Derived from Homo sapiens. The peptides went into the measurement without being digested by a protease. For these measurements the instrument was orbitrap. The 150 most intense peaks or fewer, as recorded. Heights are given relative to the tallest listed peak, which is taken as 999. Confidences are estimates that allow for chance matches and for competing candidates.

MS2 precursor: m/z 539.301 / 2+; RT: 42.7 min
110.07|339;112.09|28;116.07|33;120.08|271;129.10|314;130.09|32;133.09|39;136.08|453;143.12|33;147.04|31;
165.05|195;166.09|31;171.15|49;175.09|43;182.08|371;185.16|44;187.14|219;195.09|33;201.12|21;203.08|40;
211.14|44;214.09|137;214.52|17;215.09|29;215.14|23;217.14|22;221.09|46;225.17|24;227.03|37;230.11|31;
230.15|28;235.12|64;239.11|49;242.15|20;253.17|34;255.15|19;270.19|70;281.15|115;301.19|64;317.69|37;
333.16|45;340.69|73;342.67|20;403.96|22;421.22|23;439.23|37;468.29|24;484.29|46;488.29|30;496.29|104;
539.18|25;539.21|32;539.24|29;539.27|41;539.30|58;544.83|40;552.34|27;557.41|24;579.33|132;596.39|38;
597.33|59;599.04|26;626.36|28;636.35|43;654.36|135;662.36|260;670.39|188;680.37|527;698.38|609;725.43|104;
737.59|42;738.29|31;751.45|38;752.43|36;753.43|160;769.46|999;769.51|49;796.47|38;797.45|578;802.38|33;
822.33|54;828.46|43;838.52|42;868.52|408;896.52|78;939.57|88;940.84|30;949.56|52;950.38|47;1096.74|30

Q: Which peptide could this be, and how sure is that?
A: RLPETTVVY, secure

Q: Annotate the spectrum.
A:
ion	m/z
imm. R-NH3	112.09
imm. Y	136.08
y1	182.08
b2-NH3	253.17
b2	270.19
y2	281.15
b6-H2O++	340.69
a4	468.29
b4	496.29
parent++	539.30
b5-H2O	579.33
b5	597.33
a6	670.39
b6-H2O	680.37
b6	698.38
a7	769.46
b7	797.45
a8	868.52
b8	896.52